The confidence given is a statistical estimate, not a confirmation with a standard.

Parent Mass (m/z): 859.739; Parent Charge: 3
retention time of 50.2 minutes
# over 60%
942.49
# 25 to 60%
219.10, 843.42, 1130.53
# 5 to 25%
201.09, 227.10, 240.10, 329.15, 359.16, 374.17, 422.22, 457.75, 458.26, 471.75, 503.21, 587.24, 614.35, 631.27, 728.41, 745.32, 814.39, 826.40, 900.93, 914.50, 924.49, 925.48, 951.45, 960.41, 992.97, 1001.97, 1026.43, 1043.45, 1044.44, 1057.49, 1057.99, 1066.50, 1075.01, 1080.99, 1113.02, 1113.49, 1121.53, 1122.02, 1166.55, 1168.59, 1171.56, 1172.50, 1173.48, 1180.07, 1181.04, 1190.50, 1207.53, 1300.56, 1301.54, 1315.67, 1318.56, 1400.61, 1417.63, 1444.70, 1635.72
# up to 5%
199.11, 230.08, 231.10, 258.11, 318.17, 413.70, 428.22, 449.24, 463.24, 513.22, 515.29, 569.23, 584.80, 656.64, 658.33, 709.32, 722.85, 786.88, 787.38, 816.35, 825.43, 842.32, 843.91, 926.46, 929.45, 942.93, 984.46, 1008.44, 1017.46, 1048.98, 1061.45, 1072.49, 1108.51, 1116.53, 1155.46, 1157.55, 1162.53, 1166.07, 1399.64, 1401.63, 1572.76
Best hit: KKEEVNDVPEFEQNNTTEQVAE
Estimated probability: 99%
Modifications: none
Molecular formula: C108H169N29O44
Theoretical neutral mass: 2576.1878 Da
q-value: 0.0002
From protein: Uncharacterized protein (PBR_2581, D8DYT6)
Location: 151-172
Stretches of unproven order: K1-E4, N6-D7, P9-E10, A21-E22
Interpreted peaks: 199.11: internal PE-CO, 201.09: y2-H2O, 219.10: y2, 227.10: internal PE, 230.08: internal ND, 231.10: internal TE, 240.10: internal EQ-H2O, 258.11: internal EQ, 318.17: y3, 329.15: internal VND, 359.16: internal TEQ, 374.17: internal PEF, 413.70: b7-NH3 2+, 422.22: b7 2+, 463.24: b8-NH3 2+, 471.75: b8 2+, 503.21: internal PEFE, 515.29: b4, 584.80: b10 2+, 614.35: b5, 631.27: internal PEFEQ, 658.33: b11 2+, 722.85: b12 2+, 745.32: internal PEFEQN, 786.88: b13 2+, 826.40: b7-NH3, 843.42: b7, 843.91: b14 2+, 900.93: b15 2+, 914.50: a8, 924.49: b8-H2O, 942.49: b8, 942.93: b16-NH3 2+, 951.45: b16 2+, 992.97: b17-H2O 2+, 1001.97: b17 2+, 1057.49: b18-H2O 2+, 1057.99: b18-NH3 2+, 1066.50: b18 2+, 1122.02: b19-NH3 2+, 1130.53: b19 2+, 1168.59: b10, 1171.56: b20-NH3 2+, 1180.07: b20 2+, 1315.67: b11, 1444.70: b12, 1572.76: b13, 1635.72: y14

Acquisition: Material from Segatella baroniae B14 was analysed. The sample: strain: B14; material: cells; medium: M2-B. The peptides come from proteins digested with trypsin. Mass spectrometer Q Exactive HF, fragmentation HCD.